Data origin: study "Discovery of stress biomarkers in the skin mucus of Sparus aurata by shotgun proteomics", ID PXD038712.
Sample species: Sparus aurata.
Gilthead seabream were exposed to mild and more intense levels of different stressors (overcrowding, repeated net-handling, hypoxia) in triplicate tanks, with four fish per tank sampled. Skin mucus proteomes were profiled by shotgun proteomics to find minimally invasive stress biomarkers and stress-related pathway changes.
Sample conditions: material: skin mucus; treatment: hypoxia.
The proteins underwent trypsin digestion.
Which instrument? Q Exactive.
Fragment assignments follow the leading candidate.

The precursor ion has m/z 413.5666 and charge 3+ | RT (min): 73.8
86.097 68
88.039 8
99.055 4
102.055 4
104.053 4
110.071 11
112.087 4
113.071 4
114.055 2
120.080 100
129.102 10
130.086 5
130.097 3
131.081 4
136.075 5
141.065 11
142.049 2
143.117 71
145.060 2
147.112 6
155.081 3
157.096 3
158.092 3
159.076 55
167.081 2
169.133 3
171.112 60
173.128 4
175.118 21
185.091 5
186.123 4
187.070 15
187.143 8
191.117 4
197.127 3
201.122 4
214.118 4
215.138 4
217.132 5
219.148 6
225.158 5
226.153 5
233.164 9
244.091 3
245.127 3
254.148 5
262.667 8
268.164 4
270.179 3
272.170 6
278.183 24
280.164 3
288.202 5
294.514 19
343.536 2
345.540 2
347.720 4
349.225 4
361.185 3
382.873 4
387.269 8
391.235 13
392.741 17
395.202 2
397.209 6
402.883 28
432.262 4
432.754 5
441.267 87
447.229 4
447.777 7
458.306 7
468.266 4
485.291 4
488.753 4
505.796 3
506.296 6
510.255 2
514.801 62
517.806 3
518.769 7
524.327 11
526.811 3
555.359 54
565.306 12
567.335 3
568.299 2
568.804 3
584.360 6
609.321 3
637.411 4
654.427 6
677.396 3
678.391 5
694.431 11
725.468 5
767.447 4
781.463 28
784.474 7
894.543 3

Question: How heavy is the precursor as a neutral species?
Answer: 1237.678 Da, where the mass equals 3 times (m/z − 1.00728).

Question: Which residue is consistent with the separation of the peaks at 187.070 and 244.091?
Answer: The distance between the peaks is 57.021, which fits the residue mass of glycine (G), 57.021.

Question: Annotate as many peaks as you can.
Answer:
- 175.12: y1 +R
- 288.20: y2 +L
- 387.27: y3 +V
- 524.33: y4 +H
- 262.67: y4 2+
- 637.41: y5 +L
- 694.43: y6 +G
- 347.72: y6 2+
- 781.46: y7 +S
- 391.24: y7 2+
- 894.54: y8 +I
- 447.78: y8 2+
- 526.81: y10 2+ +GT
- 187.07: b2 +DA
- 244.09: b3 +G
- 158.09: y1-NH3
- 517.81: y10-H2O 2+
- 88.04: a1
- 159.08: a2
- 395.20: SGLH internal
- 86.10: immonium L/I
- 110.07: immonium H
- 112.09: immonium R-NH3

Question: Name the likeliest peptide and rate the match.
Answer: DAGTISGLHVLR [99%]
Another precursor seems to contribute: VAVPGLLR [z=2] - b2 171.11, b3 270.18, y4 458.31, y5 555.36, y6 654.43, y7 725.47